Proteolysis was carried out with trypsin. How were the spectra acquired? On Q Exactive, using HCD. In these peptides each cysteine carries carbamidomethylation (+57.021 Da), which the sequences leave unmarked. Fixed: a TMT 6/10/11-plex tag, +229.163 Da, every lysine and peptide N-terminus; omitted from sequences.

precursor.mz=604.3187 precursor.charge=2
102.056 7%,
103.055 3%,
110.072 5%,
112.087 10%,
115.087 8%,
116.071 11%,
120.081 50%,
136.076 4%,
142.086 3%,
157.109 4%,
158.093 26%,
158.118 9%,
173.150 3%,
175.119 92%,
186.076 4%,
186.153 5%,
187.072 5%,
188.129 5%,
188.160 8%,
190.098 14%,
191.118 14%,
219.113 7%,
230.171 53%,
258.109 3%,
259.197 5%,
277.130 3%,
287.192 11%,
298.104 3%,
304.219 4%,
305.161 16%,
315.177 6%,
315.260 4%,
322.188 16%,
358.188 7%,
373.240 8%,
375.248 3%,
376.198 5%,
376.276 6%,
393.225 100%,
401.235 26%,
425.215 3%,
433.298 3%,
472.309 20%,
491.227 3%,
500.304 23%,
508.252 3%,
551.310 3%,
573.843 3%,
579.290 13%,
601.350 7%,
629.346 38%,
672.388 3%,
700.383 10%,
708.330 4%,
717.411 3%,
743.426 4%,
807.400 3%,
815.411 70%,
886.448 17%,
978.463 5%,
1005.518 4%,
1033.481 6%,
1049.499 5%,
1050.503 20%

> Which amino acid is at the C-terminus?
The residue is arginine (R).

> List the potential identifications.
GNVEADAFR (99%)

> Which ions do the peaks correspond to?
393.225 y3; 175.119 y1; 815.411 b6; 230.171 intact tag; 120.081 immonium F; 629.346 b4; 401.235 b2; 158.093 y1-NH3; 500.304 b3; 472.309 a3; 886.448 b7; 322.188 y2; 305.161 y2-NH3; 191.118 internal AF-CO; 579.290 y5; 287.192 b1; 700.383 b5; 112.087 immonium R-NH3; 373.240 a2; 601.350 a4; 219.113 internal AF; 102.056 immonium E; 187.072 internal AD; 376.198 y3-NH3; 259.197 a1; 708.330 y6; 157.109 y1-H2O; 807.400 y7; 258.109 internal ADA; 508.252 y4; 672.388 a5; 491.227 y4-NH3

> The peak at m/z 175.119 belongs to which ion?
The signal at m/z 175.119 is annotated y1: the last residue (R), charge 1+.

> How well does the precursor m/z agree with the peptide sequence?
Error in ppm: +2.7 (calculated m/z 604.3171).

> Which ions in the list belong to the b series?
b1, b2, b3, b4, b5, b6 and b7.